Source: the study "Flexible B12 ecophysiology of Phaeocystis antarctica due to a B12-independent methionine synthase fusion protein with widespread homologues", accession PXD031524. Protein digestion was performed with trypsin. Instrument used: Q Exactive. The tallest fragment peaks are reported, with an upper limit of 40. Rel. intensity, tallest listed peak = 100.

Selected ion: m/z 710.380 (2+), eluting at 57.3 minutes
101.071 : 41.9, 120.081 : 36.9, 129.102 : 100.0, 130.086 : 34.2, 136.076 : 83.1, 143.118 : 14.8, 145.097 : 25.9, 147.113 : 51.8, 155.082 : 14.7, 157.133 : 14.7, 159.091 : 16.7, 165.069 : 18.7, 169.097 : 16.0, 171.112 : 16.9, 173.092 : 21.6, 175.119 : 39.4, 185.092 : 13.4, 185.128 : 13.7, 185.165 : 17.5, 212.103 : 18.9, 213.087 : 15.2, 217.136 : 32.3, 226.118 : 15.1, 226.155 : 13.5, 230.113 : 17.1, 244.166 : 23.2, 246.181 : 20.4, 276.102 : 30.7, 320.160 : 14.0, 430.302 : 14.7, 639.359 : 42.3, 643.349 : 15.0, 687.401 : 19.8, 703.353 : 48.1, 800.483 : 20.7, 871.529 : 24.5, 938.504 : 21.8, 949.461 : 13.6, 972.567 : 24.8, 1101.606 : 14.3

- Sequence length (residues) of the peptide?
  14 residues in total.

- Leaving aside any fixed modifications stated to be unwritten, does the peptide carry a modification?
  Yes, this peptide has oxidation on M3.

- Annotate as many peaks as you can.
  y1: 147.113
y2: 246.181
y4: 430.302
y7: 687.401
y8: 800.483
y9: 871.529
y10: 972.567
b2: 173.092
y1-H2O: 129.102
y1-NH3: 130.086
b2-H2O: 155.082
a2: 145.097
imm Q: 101.071

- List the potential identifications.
  TAM[Oxidation]QTAIDAAAIVK
Probability: 99%

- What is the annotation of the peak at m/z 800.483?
  Ion: y8. m/z: 800.483. Corresponds to the last 8 residues (IDAAAIVK), charge 1+.

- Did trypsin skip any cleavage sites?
  No site was missed.

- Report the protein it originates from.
  VWFA domain-containing protein (PANT1444_LOCUS3041, A0A7S0HER0), residues 47 to 60.

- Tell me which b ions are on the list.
  b2.